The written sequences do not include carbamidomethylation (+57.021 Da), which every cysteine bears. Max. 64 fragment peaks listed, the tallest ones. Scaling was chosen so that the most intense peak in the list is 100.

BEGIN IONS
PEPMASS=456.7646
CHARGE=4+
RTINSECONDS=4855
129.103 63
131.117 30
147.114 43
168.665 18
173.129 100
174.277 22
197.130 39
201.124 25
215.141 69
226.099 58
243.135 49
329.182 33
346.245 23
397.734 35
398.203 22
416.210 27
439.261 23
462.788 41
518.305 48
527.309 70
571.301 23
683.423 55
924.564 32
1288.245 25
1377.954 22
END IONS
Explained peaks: 147.114 is y1, 346.245 is y3, 683.423 is y6, 924.564 is y8, 462.788 is y8(2+), 527.309 is y9(2+), 201.124 is b2, 329.182 is b3, 416.210 is b4, 129.103 is y1-18, 397.734 is y7-17(2+), 518.305 is y9-18(2+), 398.203 is b4-18, 173.129 is a2, 215.141 is internal-LE-28, 243.135 is internal-LE
Peptide call: SLQSLEIELQSHLAKK
P(correct): 99%
Elemental formula: C80H138N22O26 | Calculated mass: 1823.0153 Da | Bond coverage: 8 of 15 | From protein: Keratin, type I cytoskeletal 12-like (LOC110074904, A0A6J0T2X2) | Species: Pogona vitticeps | Observed mass: 1823.029 Da

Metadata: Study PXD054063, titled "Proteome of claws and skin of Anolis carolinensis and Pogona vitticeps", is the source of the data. The study's record names Anolis carolinensis and Pogona vitticeps. Sample conditions: material: back skin. Proteins were subjected to digestion with trypsin. Tandem mass spectra were obtained on Orbitrap Exploris 480 by means of HCD fragmentation.